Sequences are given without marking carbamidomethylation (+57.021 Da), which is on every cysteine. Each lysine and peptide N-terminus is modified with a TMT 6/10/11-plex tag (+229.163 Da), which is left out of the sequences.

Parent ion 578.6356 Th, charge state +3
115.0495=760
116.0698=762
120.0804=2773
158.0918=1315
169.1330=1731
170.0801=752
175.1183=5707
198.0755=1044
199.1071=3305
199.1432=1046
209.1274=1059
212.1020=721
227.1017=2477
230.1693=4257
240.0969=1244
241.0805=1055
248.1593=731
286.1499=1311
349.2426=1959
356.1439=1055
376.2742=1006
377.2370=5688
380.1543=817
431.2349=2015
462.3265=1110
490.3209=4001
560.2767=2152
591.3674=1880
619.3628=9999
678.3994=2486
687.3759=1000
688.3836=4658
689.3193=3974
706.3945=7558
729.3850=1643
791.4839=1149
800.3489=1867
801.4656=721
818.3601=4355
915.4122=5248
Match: FLESLPEEEQQR
Estimated confidence: 99%
Alternative assignments: none in contention
Mods: only the fixed ones | Error: +0.9 ppm | Share of listed intensity explained: 83% | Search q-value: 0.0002 | From protein: Nucleolar transcription factor 1 (UBTF, P17480) | Position in protein: 361-372 | Protein's organism: Homo sapiens | Residues the ladder does not order: none
Labelled peaks:
619.3628 → b3
706.3945 → b4
175.1183 → y1
377.2370 → b1
915.4122 → y7
688.3836 → b4-H2O
818.3601 → y6
230.1693 → tag ion
490.3209 → b2
689.3193 → y5
199.1071 → PE-CO internal
120.0804 → imm(F)
678.3994 → a4
227.1017 → PE internal
560.2767 → y4
431.2349 → y3
349.2426 → a1
591.3674 → a3
800.3489 → y6-H2O
158.0918 → y1-NH3
286.1499 → y2-NH3
462.3265 → a2
356.1439 → PEE internal
801.4656 → b5-H2O

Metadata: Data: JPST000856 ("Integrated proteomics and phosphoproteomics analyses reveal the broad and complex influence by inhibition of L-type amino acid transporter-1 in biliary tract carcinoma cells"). Sample origin: Homo sapiens. Sample conditions: strain: KKU-100; material: biliary tract cancer cells; extract: whole proteome. Proteins were proteolysed with trypsin. Tandem mass spectra were obtained on Q Exactive.